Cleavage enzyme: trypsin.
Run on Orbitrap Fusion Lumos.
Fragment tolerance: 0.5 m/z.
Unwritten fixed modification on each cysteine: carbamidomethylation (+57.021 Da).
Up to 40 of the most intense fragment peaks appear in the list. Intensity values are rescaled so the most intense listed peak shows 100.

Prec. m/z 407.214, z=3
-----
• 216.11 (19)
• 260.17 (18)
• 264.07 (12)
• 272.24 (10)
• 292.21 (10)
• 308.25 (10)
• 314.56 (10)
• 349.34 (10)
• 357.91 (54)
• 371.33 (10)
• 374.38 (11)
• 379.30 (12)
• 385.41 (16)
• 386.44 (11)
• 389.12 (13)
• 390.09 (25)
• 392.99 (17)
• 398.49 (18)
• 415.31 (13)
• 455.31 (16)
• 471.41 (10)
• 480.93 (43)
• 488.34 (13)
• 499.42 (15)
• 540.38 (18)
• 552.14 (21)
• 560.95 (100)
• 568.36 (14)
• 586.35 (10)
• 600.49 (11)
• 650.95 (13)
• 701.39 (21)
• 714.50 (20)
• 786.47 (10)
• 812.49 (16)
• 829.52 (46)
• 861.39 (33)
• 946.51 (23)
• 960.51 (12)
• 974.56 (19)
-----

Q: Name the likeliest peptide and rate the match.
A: VCMDLRANLK
Confidence: 99%

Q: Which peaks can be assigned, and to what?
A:
260.17,y(2) or b(2)
357.91,y(6)^2
374.38,y(3) or y(9)^3
379.30,b(6)-H2O^2
480.93,y(8)^2 or b(8)^2
560.95,y(9)^2
714.50,y(6)
829.52,y(7)
960.51,y(8) or b(8)

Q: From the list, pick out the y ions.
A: y6, y7 and y9.

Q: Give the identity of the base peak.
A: m/z 560.95 = y(9)^2; the last 9 residues (CMDLRANLK), charge 2+.

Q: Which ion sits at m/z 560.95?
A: The ion at m/z 560.95 is y(9)^2, corresponding to the last 9 residues (CMDLRANLK), charge 2+.

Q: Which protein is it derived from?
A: Troponin I, fast skeletal muscle (TNNI2, A0ABM5F8N1), residues 155 to 164.